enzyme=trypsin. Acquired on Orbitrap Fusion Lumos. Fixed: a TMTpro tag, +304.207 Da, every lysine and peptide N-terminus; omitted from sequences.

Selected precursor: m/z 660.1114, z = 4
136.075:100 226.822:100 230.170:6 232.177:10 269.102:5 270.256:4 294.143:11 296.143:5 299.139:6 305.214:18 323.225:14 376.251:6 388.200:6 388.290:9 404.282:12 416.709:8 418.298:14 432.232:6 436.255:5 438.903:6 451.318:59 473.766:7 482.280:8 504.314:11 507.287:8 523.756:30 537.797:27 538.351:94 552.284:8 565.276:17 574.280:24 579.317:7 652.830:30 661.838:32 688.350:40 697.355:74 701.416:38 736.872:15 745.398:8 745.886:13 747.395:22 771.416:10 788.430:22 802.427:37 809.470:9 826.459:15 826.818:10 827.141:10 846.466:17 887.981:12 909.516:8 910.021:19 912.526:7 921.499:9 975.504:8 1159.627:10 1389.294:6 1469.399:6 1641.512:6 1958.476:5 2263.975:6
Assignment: LVEYHQM(ox)TAPLIGYYSK
Probability correct: 0.99
Modified residues: oxidation on M7
Elemental formula: C110[13C]14H191N23[15N]4O33S
Calculated monoisotopic mass: 2636.4169 Da
Error: -0.2 ppm
Matched intensity: 55%
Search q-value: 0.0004
Measured neutral mass: 2636.416 Da
Order not fixed by the main ion series: V2-Y4, M7-T8, G13-Y14
Matched peaks: [(136.075, "Imm-Y"), (305.214, "whole tag"), (418.298, "b1"), (451.318, "y1"), (473.766, "b5++"), (537.797, "b6++"), (538.351, "y2"), (652.830, "b8-H2O++"), (661.838, "b8++"), (688.350, "b9-H2O++"), (697.355, "b9++"), (701.416, "y3"), (736.872, "b10-H2O++"), (745.886, "b10++"), (802.427, "b11++"), (809.470, "b4"), (846.466, "y4-H2O"), (921.499, "y5")]